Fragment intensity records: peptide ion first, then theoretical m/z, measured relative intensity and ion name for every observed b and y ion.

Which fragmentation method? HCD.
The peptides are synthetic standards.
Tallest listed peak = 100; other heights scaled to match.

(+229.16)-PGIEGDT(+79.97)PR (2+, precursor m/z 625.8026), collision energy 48
175.119, 88.0 (y_1)
272.172, 100.0 (y_2)
327.223, 1.0 (b_1)
384.244, 27.0 (b_2)
497.328, 20.0 (b_3)
626.371, 15.0 (b_4)
683.393, 7.0 (b_5)
798.419, 14.0 (b_6)

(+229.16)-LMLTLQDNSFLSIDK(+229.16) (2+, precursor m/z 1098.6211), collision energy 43
343.254, 100.0 (b_1)
376.276, 66.0 (y_1)
474.295, 75.0 (b_2)
491.303, 16.0 (y_2)
587.379, 32.0 (b_3)
604.387, 6.0 (y_3)
688.427, 25.0 (b_4)
691.419, 11.0 (y_4)
801.511, 6.0 (b_5)
804.503, 4.0 (y_5)
929.569, 3.0 (b_6)
951.571, 2.0 (y_6)
1044.596, 4.0 (b_7)
1158.639, 1.0 (b_8)
1245.671, 1.0 (b_9)

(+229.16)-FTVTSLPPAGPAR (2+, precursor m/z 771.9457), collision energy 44
175.119, 75.6 (y_1)
343.209, 18.6 (y_3)
377.239, 93.0 (b_1)
400.230, 22.1 (y_4)
471.267, 7.0 (y_5)
478.286, 87.2 (b_2)
568.320, 23.3 (y_6)
577.355, 52.3 (b_3)
665.373, 100.0 (y_7)
678.402, 53.5 (b_4)
765.434, 72.1 (b_5)
778.457, 12.8 (y_8)
865.489, 12.8 (y_9)
878.518, 15.1 (b_6)
966.537, 20.9 (y_10)
1065.605, 14.0 (y_11)
1166.653, 14.0 (y_12)

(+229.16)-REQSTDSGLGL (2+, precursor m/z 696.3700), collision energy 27
132.102, 2.0 (y_1)
189.123, 9.0 (y_2)
302.207, 2.0 (y_3)
386.271, 2.0 (b_1)
416.230, 2.0 (b_5(2+))
446.261, 4.0 (y_5)
473.743, 100.0 (b_6(2+))
515.314, 3.0 (b_2)
517.259, 5.0 (b_7(2+))
545.770, 20.0 (b_8(2+))
602.312, 60.0 (b_9(2+))
630.823, 37.0 (b_10(2+))
643.372, 2.0 (b_3)
946.479, 3.0 (b_6)
1090.533, 3.0 (b_8)
1203.617, 2.0 (b_9)

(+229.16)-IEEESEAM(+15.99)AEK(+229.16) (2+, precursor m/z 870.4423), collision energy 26
343.254, 76.0 (b_1)
376.276, 100.0 (y_1)
472.297, 64.0 (b_2)
505.318, 37.0 (y_2)
576.355, 36.0 (y_3)
601.339, 56.0 (b_3)
723.391, 22.0 (y_4)
730.382, 74.0 (b_4)
794.428, 45.0 (y_5)
817.414, 22.0 (b_5)
923.471, 12.0 (y_6)
946.457, 80.0 (b_6)
1010.503, 47.0 (y_7)
1017.494, 45.0 (b_7)
1139.545, 30.0 (y_8)
1164.529, 15.0 (b_8)
1235.566, 21.0 (b_9)
1268.588, 35.0 (y_9)
1364.609, 55.0 (b_10)
1397.630, 50.0 (y_10)

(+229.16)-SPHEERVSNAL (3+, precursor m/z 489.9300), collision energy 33
132.102, 25.0 (y_1)
203.139, 7.0 (y_2)
276.161, 14.0 (b_3(2+))
317.202, 10.0 (b_1)
340.682, 5.0 (b_4(2+))
414.255, 4.0 (b_2)
483.254, 4.0 (b_6(2+))
551.314, 4.0 (b_3)
576.294, 13.0 (y_10(2+))
633.325, 100.0 (b_9(2+))
668.844, 44.0 (b_10(2+))
788.426, 6.0 (y_7)
917.469, 11.0 (y_8)

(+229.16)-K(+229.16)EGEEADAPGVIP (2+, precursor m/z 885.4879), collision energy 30
116.071, 4.0 (y_1)
229.155, 6.0 (y_2)
482.297, 4.0 (y_5)
551.811, 2.0 (b_6(2+))
587.428, 1.0 (b_1)
609.324, 45.0 (b_7(2+))
644.843, 38.0 (b_8(2+))
693.369, 5.0 (b_9(2+))
721.880, 69.0 (b_10(2+))
771.414, 100.0 (b_11(2+))
827.956, 49.0 (b_12(2+))
1031.577, 1.0 (b_5)
1217.641, 10.0 (b_7)
1288.678, 14.0 (b_8)
1442.753, 1.0 (b_10)
1541.821, 3.0 (b_11)

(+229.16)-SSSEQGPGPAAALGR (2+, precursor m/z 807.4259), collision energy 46
175.119, 100.0 (y_1)
232.140, 29.0 (y_2)
317.202, 65.0 (b_1)
328.198, 21.0 (y_7(2+))
345.224, 21.0 (y_3)
404.234, 50.0 (b_2)
405.235, 8.0 (y_9(2+))
416.262, 26.0 (y_4)
487.299, 20.0 (y_5)
491.266, 38.0 (b_3)
558.336, 9.0 (y_6)
620.309, 89.0 (b_4)
655.389, 23.0 (y_7)
712.410, 12.0 (y_8)
748.367, 70.0 (b_5)
805.389, 88.0 (b_6)
809.463, 31.0 (y_9)
866.484, 30.0 (y_10)
902.442, 6.0 (b_7)
959.463, 66.0 (b_8)
994.543, 15.0 (y_11)
1056.516, 2.0 (b_9)
1123.585, 5.0 (y_12)
1127.553, 5.0 (b_10)
1198.590, 2.0 (b_11)
1210.617, 5.0 (y_13)
1297.650, 5.0 (y_14)

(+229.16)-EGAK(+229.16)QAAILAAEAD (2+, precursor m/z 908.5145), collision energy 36
134.045, 4.0 (y_1)
205.082, 4.0 (y_2)
359.213, 6.0 (b_1)
416.234, 1.0 (b_2)
557.835, 100.0 (b_7(2+))
614.377, 98.0 (b_8(2+))
670.919, 76.0 (b_9(2+))
706.437, 57.0 (b_10(2+))
741.956, 24.0 (b_11(2+))
806.477, 15.0 (b_12(2+))
841.996, 3.0 (b_13(2+))
844.529, 2.0 (b_4)
972.588, 2.0 (b_5)
1043.625, 3.0 (b_6)
1114.662, 6.0 (b_7)
1227.746, 4.0 (b_8)
1340.830, 2.0 (b_9)
1411.867, 1.0 (b_10)

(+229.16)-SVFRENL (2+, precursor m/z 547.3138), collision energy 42
132.102, 8.0 (y_1)
246.145, 7.0 (y_2)
317.202, 31.0 (b_1)
360.224, 33.0 (b_4(2+))
416.271, 100.0 (b_2)
424.745, 13.0 (b_5(2+))
481.766, 10.0 (b_6(2+))
531.289, 6.0 (y_4)
563.339, 47.0 (b_3)
678.357, 6.0 (y_5)
777.425, 9.0 (y_6)
848.483, 5.0 (b_5)

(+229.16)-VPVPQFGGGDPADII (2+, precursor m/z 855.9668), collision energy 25
245.186, 10.0 (y_2)
329.239, 22.0 (b_1)
525.360, 100.0 (b_3)
528.303, 22.0 (y_5)
750.471, 20.0 (b_5)
814.394, 5.0 (y_9)
897.540, 17.0 (b_6)
954.561, 9.0 (b_7)
961.463, 3.0 (y_10)
1011.582, 5.0 (b_8)
1068.604, 4.0 (b_9)
1183.631, 47.0 (b_10)
1186.574, 17.0 (y_12)
1351.721, 3.0 (b_12)
1382.695, 2.0 (y_14)
1466.748, 9.0 (b_13)

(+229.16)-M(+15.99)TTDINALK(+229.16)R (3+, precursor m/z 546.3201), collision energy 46
175.119, 94.0 (y_1)
266.692, 4.0 (y_2(2+))
323.234, 3.0 (y_3(2+))
358.753, 10.0 (y_4(2+))
377.206, 5.0 (b_1)
415.774, 8.0 (y_5(2+))
472.316, 100.0 (y_6(2+))
478.253, 3.0 (b_2)
529.830, 29.0 (y_7(2+))
532.377, 5.0 (y_2)
579.301, 3.0 (b_3)
580.353, 66.0 (y_8(2+))
630.877, 16.0 (y_9(2+))
645.461, 4.0 (y_3)
694.328, 14.0 (b_4)
716.498, 7.0 (y_4)
807.412, 2.0 (b_5)
830.541, 13.0 (y_5)
921.455, 2.0 (b_6)
943.625, 9.0 (y_6)
1058.652, 6.0 (y_7)
1159.700, 4.0 (y_8)

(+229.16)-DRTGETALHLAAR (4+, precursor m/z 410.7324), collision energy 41
175.119, 89.0 (y_1)
246.156, 19.0 (y_2)
251.153, 26.0 (b_2(2+))
284.172, 15.0 (y_5(2+))
301.677, 2.0 (b_3(2+))
317.193, 90.0 (y_3)
330.187, 5.0 (b_4(2+))
345.197, 11.0 (b_1)
394.709, 33.0 (b_5(2+))
430.277, 100.0 (y_4)
445.232, 69.0 (b_6(2+))
480.751, 51.0 (b_7(2+))
501.298, 4.0 (b_2)
537.293, 12.0 (b_8(2+))
567.336, 16.0 (y_5)
680.420, 2.0 (y_6)
788.410, 3.0 (b_5)
889.458, 12.0 (b_6)
960.495, 9.0 (b_7)
1073.579, 1.0 (b_8)

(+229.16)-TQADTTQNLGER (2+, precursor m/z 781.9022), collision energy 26
175.119, 40.7 (y_1)
331.218, 29.6 (b_1)
361.183, 7.4 (y_3)
459.276, 14.8 (b_2)
474.267, 7.4 (y_4)
530.314, 14.8 (b_3)
588.310, 7.4 (y_5)
645.341, 100.0 (b_4)
716.369, 3.7 (y_6)
746.388, 11.1 (b_5)
817.416, 7.4 (y_7)
847.436, 7.4 (b_6)
918.464, 88.9 (y_8)
975.494, 11.1 (b_7)
1033.491, 14.8 (y_9)
1089.537, 11.1 (b_8)
1104.528, 18.5 (y_10)
1202.621, 14.8 (b_9)
1232.587, 22.2 (y_11)
1259.643, 3.7 (b_10)
1388.686, 25.9 (b_11)